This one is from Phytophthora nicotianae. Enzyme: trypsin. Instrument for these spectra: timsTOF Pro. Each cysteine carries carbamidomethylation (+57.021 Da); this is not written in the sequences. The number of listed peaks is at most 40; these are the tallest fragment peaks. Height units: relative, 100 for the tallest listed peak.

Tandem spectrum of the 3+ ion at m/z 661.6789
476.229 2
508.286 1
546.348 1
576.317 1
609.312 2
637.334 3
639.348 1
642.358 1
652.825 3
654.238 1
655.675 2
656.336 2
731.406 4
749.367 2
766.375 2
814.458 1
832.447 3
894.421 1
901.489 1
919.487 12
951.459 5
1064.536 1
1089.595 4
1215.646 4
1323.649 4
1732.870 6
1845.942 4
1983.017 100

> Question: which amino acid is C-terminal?
R (arginine).

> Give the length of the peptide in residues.
A total of 18 residues.

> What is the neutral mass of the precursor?
Take the m/z, subtract 1.00728, multiply what remains by 3, and you get 1982.015 Da.

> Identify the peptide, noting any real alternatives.
HLGVTEEQGLSTAEVEKR (confidence 99%)

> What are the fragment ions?
476.229 -> b9++, 508.286 -> b5, 637.334 -> b6, 642.358 -> y5-H2O, 655.675 -> precursor-H2O+++, 731.406 -> y6, 766.375 -> b7, 814.458 -> y7-H2O, 832.447 -> y7, 894.421 -> b8, 901.489 -> y8-H2O, 919.487 -> y8, 951.459 -> b9, 1064.536 -> b10, 1089.595 -> y10, 1323.649 -> b13, 1732.870 -> y16, 1845.942 -> y17, 1983.017 -> precursor

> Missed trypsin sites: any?
Missed cleavages: 1; C-terminal to K17.

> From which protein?
P-type Ca(2+) transporter (L917_13045, W2KRL9), residues 19 to 36 (other genes whose proteins hold it: 2).